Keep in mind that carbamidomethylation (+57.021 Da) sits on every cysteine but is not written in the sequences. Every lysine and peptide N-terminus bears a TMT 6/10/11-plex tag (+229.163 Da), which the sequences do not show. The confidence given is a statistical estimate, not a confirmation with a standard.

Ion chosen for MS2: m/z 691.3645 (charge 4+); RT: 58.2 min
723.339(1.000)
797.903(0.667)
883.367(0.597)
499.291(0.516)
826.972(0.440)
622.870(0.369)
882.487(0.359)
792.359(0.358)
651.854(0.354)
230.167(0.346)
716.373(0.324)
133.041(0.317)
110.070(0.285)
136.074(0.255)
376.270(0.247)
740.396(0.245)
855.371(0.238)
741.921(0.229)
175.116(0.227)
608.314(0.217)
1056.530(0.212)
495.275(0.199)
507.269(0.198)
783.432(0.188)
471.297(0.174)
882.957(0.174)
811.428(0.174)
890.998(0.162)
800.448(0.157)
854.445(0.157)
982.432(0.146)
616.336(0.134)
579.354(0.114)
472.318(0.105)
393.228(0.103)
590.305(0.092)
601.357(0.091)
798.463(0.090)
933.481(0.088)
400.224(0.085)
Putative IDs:
  YNTDCVQGLTHSKAQEILAR - 0.99
Formula: C113[13C]8H198N32[15N]2O37S; Cleavages seen: 15 of 19; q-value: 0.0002; Protein: Sodium/potassium-transporting ATPase subunit alpha-3 (Atp1a3, Q6PIC6); Observed mass: 2761.429 Da; Residues the ladder does not order: T10-H11, A14-Q15, I17-A19
Interpreted peaks:
- 110.07: imm(H)
- 133.04: imm(C(cam))
- 136.07: imm(Y)
- 175.12: y1
- 230.17: cleaved tag
- 393.23: b1
- 472.32: y4
- 507.27: b2
- 579.35: y8 2+
- 590.31: b3-H2O
- 601.36: y5
- 608.31: b3
- 622.87: y9 2+
- 723.34: b4
- 741.92: y11 2+
- 798.46: y12 2+
- 800.45: y7
- 826.97: y13 2+
- 855.37: a5
- 882.49: y14-NH3 2+
- 883.37: b5
- 891.00: y14 2+
- 982.43: b6

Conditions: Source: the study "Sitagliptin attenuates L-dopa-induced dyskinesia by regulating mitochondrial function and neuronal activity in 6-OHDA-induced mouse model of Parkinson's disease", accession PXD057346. The sample under study is from Mus musculus. Sample details: run type: fraction series; material: striatum; mixed conditions: vehicle + L-dopa and sitagliptin + L-dopa; fraction: fraction 09. The proteins had been digested by trypsin. Acquisition: HCD on Orbitrap Exploris 240.